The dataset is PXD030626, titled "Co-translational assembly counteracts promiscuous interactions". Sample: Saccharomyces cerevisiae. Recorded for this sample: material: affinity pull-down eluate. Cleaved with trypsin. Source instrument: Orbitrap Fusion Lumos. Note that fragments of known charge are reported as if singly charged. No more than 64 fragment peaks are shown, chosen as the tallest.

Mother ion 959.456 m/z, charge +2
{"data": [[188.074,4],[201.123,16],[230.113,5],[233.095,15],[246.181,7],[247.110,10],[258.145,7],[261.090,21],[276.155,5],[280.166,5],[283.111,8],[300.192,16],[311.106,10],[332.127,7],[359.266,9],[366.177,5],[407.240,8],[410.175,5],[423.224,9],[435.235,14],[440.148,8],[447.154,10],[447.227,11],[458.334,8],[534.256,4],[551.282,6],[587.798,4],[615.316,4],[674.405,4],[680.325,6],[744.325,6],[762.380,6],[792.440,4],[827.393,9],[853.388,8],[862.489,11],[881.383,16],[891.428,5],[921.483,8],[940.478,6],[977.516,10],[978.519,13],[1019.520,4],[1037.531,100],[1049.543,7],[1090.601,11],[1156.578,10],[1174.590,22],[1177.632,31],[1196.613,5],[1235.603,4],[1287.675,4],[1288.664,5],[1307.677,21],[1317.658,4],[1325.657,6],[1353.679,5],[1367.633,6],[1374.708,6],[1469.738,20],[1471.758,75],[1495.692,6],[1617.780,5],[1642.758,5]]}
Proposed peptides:
1) MEADPSLHPLFEQFEK (prob. 99%)
Modifications: none
Theoretical neutral mass: 1916.8978 Da
Share of listed intensity explained: 58%
Backbone bonds with an ion: 13 of 15
Observed mass: 1916.897 Da
Residues whose order the peaks leave open: M1-E2, E15-K16
Identified fragments:
  201.12 int. SL
  233.10 a2
  258.15 y2-H2O
  261.09 b2
  276.16 y2
  332.13 b3
  423.22 y3
  435.24 int. PSLH
  447.15 b4
  534.26 y4-NH3
  551.28 y4
  587.80 y9 2+
  615.32 int. PLFEQ
  680.33 y5
  744.33 b7
  762.38 int. PLFEQF
  827.39 y6
  853.39 a8
  881.38 b8
  940.48 y7
  1019.52 y8-H2O
  1037.53 y8
  1156.58 y9-H2O
  1174.59 y9
  1287.68 y10
  1367.63 b12
  1374.71 y11
  1471.76 y12
  1495.69 b13
  1642.76 b14